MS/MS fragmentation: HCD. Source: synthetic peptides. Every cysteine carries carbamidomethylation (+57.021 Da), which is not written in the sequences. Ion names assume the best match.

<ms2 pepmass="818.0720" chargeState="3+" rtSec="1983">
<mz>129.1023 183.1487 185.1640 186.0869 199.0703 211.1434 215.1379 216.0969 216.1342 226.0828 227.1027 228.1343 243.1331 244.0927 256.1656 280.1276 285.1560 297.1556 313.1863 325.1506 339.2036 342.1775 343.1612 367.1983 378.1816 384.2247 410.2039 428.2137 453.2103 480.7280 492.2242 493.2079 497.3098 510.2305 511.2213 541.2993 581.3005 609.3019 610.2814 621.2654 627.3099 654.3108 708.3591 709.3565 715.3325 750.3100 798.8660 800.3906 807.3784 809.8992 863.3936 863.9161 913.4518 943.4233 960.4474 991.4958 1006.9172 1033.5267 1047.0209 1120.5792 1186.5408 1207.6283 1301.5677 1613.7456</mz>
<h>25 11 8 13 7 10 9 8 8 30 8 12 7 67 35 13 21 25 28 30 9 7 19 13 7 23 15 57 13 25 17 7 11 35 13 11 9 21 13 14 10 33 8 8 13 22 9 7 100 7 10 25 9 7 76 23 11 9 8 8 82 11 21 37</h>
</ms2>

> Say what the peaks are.
129.1023 is y1-H2O; 183.1487 is IP-CO internal; 186.0869 is QG internal; 211.1434 is IP internal; 215.1379 is LE-CO internal; 216.0969 is a2; 216.1342 is SK internal; 226.0828 is b2-H2O; 227.1027 is PE internal; 228.1343 is VQ internal; 243.1331 is LE internal; 244.0927 is b2; 256.1656 is GVV internal; 285.1560 is VQG internal; 313.1863 is PSK internal; 325.1506 is b3-H2O; 342.1775 is NVQ internal; 343.1612 is b3; 378.1816 is y3; 384.2247 is VQGV internal; 428.2137 is PSKD internal; 453.2103 is b4-H2O; 480.7280 is y8^2; 492.2242 is y4; 510.2305 is b5-H2O; 609.3019 is b6-H2O; 610.2814 is b6-NH3; 621.2654 is y5; 627.3099 is b6; 654.3108 is PSKDPE internal; 709.3565 is b7-NH3; 715.3325 is y12^2; 750.3100 is y6; 798.8660 is y14-NH3^2; 807.3784 is y14^2; 863.3936 is y7; 863.9161 is y15^2; 913.4518 is y16^2; 943.4233 is y8-NH3; 960.4474 is y8; 991.4958 is y18^2; 1047.0209 is y19-NH3^2; 1186.5408 is y10; 1301.5677 is y11; 1613.7456 is y14

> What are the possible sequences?
ENVQGVVIPSKDPEPLEENCAK, probability 99%

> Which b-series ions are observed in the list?
b2, b3 and b6.

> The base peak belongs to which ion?
The peak at m/z 807.3784 is assigned to y14^2, which represents the last 14 residues (PSKDPEPLEENCAK), charge 2+.

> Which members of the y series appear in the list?
y3, y4, y5, y6, y7, y8, y10, y11, y12, y14, y15, y16 and y18.